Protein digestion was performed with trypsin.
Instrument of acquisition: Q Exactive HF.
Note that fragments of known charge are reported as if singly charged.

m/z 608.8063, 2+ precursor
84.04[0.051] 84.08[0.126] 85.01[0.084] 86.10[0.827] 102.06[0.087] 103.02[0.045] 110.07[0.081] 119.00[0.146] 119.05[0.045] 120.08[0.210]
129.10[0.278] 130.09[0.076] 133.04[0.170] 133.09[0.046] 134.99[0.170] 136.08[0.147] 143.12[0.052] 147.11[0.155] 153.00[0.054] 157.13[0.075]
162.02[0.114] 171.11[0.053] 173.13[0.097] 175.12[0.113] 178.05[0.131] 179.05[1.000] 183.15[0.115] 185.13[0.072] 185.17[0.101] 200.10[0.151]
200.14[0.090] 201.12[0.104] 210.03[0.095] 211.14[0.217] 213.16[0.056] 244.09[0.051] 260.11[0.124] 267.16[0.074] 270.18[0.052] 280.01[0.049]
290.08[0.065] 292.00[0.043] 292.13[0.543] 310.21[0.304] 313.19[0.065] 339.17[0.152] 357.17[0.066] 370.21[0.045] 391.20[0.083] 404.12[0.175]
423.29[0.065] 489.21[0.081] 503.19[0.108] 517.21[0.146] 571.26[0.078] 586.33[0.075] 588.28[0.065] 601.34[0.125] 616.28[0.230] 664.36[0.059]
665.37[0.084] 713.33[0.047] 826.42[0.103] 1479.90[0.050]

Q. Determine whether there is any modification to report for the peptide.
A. Yes. To report: carbamidomethylation on C2 and carbamidomethylation on C10.

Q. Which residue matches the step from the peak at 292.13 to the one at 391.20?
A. Measured gap 99.07 versus residue mass 99.07: a match to valine (V).

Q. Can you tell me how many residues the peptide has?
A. Number of residues: 10.

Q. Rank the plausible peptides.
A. VC[Carbamidomethyl]ENIPIVLC[Carbamidomethyl]
Match confidence: firm

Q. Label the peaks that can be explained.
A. y(1) 179.05 | imm(L/I) 86.10 | y(2) 292.13 | int. PIV 310.21 | b(5) 616.28 | int. C[Carbamidomethyl]EN 404.12 | imm(C(cam)) 133.04 | int. C[Carbamidomethyl]ENI 517.21 | y(5) 601.34 | b(2) 260.11 | b(4) 503.19 | b(7) 826.42 | imm(E) 102.06 | y(3) 391.20 | a(5) 588.28 | int. IPIV 423.29 | imm(E-H2O) 84.04 | b(6) 713.33

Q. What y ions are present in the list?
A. y1, y2, y3 and y5.

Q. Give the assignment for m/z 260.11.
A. At m/z 260.11: b(2), corresponding to the first 2 residues (VC), charge 1+.

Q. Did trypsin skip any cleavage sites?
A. Missed cleavages: none.